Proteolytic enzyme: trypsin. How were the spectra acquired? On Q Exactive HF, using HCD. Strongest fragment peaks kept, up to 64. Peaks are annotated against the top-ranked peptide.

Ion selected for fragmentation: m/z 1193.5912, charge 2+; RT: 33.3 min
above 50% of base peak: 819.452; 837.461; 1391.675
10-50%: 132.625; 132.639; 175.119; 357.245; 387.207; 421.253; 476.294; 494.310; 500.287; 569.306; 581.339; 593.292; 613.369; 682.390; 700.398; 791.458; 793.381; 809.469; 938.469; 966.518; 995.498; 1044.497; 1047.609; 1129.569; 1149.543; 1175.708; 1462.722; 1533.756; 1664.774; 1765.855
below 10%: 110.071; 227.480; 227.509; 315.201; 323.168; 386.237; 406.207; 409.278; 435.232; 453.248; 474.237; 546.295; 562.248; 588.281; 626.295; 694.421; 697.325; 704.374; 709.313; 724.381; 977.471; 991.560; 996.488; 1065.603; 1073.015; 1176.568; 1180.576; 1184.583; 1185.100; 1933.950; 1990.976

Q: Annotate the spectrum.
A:
mz,ion
175.119,y(1)
474.237,y(6)
588.281,y(8)
938.469,y(12)
1180.576,y(16)
1462.722,y(20)
1533.756,y(21)
1664.774,y(22)
1765.855,y(23)
1933.950,y(25)
1990.976,y(26)
1044.497,y(27)^2
1073.015,y(28)^2
1129.569,y(29)^2
453.248,b(6)
995.498,b(12)
1391.675,b(18)
435.232,b(6)-18
704.374,b(9)-18
977.471,b(12)-18
1184.583,parent-18^2

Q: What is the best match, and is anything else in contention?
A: GALGPGPATMAAPGGGGAGPPGVGGGGAGGR
Estimated confidence: high

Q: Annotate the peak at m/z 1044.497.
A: Ion: y(27)^2. m/z: 1044.497. Corresponds to the last 27 residues (PGPATMAAPGGGGAGPPGVGGGGAGGR), charge 2+.

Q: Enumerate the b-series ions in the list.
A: b6, b12 and b18.

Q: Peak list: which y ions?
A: y1, y6, y8, y12, y16, y20, y21, y22, y23, y25, y26, y27, y28 and y29.

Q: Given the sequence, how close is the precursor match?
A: Theory gives m/z 1193.5877; the error is then +3.0 ppm.